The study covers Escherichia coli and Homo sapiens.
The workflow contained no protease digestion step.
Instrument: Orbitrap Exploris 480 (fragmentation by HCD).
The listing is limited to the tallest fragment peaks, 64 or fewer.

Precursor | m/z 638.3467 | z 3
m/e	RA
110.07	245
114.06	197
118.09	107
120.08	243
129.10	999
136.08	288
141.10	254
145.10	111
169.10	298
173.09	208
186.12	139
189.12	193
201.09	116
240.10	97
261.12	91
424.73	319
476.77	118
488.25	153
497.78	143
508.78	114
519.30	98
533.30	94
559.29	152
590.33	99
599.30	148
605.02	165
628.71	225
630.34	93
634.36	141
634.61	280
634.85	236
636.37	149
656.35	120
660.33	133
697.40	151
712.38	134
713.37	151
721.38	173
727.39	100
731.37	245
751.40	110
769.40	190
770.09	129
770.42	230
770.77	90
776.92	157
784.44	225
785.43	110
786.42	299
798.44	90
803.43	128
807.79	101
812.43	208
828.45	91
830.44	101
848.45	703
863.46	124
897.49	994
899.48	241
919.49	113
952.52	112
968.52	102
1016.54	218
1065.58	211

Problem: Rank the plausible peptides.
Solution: {"[Acetyl]-ASGNARIGKPAPDFKATAV": "99%"}

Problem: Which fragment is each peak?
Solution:
* 114.06 = b1
* 118.09 = y1
* 120.08 = imm. F
* 141.10 = int(PA-28)
* 169.10 = int(PA)
* 173.09 = a2
* 186.12 = int(GK)
* 189.12 = y2
* 201.09 = b2
* 240.10 = b3-18
* 424.73 = y8^2
* 488.25 = int(PDFK)
* 497.78 = b10^2
* 508.78 = y10^2
* 533.30 = b11^2
* 559.29 = int(PDFKA)
* 636.37 = y6
* 660.33 = int(PDFKAT)
* 712.38 = b7
* 751.40 = y7
* 769.40 = b8
* 776.92 = b15^2
* 803.43 = b16-18^2
* 812.43 = b16^2
* 830.44 = y8-18
* 848.45 = y8
* 897.49 = b9
* 919.49 = y9
* 1016.54 = y10
* 1065.58 = b11

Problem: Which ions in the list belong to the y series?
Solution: y1, y2, y6, y7, y8, y9 and y10.

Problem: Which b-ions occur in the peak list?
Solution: b1, b2, b7, b8, b9, b10, b11, b15 and b16.

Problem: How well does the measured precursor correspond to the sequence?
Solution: With a calculated m/z of 638.3462, the error comes to +0.8 ppm.

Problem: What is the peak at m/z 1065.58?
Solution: The peak at m/z 1065.58 is b11: the first 11 residues (ASGNARIGKPA), charge 1+.